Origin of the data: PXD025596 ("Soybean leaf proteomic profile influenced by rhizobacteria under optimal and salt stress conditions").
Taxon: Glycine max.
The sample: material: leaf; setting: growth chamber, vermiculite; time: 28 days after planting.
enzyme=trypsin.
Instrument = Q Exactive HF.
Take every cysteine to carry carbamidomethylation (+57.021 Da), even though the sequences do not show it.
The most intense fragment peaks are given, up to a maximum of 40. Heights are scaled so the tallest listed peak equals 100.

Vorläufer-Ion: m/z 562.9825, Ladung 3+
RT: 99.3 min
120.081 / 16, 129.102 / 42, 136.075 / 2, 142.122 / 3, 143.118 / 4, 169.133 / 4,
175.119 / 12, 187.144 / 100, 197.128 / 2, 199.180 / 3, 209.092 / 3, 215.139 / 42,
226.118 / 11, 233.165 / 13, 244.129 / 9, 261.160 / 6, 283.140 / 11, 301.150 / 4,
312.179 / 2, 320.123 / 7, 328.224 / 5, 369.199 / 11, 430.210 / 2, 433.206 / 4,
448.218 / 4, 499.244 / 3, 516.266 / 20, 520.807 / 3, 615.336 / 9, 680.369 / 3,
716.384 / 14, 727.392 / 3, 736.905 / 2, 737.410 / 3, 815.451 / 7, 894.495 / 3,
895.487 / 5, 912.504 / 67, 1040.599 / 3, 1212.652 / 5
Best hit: TLLFGDKPVTVFGHR
Match probability: 0.99
Not ruled out: -
Chemical formula: C79H123N21O20
Share of listed intensity explained: 80%
Backbone bonds with an ion: 12 of 14
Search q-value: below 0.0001
Neutral mass: 1685.926 Da
Order taken from the database: T1-L2, G5-D6
Labelled peaks: 175.119 (y1), 312.179 (y2), 369.199 (y3), 516.266 (y4), 615.336 (y5), 716.384 (y6), 815.451 (y7), 912.504 (y8), 1040.599 (y9), 520.807 (y9 2+), 1212.652 (y11), 736.905 (y13 2+), 215.139 (b2), 328.224 (b3), 499.244 (y4-NH3), 894.495 (y8-H2O), 197.128 (b2-H2O), 187.144 (a2), 233.165 (int LF-CO), 244.129 (int DK), 261.160 (int LF), 301.150 (int GDK), 320.123 (int FGD), 433.206 (int LFGD), 448.218 (int FGDK), 120.081 (immonium F), 737.410 (y13 2+ isotope)